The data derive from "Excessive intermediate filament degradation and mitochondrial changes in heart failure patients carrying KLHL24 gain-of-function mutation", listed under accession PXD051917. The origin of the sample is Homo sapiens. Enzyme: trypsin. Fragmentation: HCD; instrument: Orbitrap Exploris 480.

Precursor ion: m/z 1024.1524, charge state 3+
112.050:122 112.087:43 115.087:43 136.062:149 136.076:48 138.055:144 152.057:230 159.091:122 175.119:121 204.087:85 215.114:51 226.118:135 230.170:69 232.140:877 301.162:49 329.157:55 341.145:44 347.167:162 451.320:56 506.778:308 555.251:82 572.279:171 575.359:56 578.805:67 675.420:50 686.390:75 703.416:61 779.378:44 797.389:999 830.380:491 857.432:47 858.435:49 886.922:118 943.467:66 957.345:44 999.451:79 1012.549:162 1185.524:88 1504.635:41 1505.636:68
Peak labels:
  175.119 y1 +R
  232.140 y2 +G
  347.167 y3 +N[Deamidated]
  572.279 y5 +PQ
  797.389 y7 +PQ
  999.451 y9 +SD
  1185.524 y10 +W
  575.359 b2 +[TMTpro]-NR
  703.416 b3 +Q
  1012.549 b6 +PPD
  506.778 b6^2
  578.805 b8^2 +SG
  830.380 b12^2
  886.922 b13^2 +L
  943.467 b14^2 +L
  215.114 y2-NH3
  329.157 y3-H2O
  555.251 y5-NH3
  686.390 b3-NH3
  675.420 a3
  226.118 QP internal
  341.145 DPQ internal
  112.087 Imm-R-NH3
  159.091 Imm-W
Likeliest peptide: [TMTpro]-NRQPPDSGPMC[Carbamidomethyl]DLLWSDPQPQN[Deamidated]GR
Assignment confidence: 99%
Formula: C123[13C]7H201N37[15N]2O43S2 | Explained intensity: 78% | Bond coverage: 13 of 23 | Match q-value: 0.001 | Neutral mass: 3069.435 Da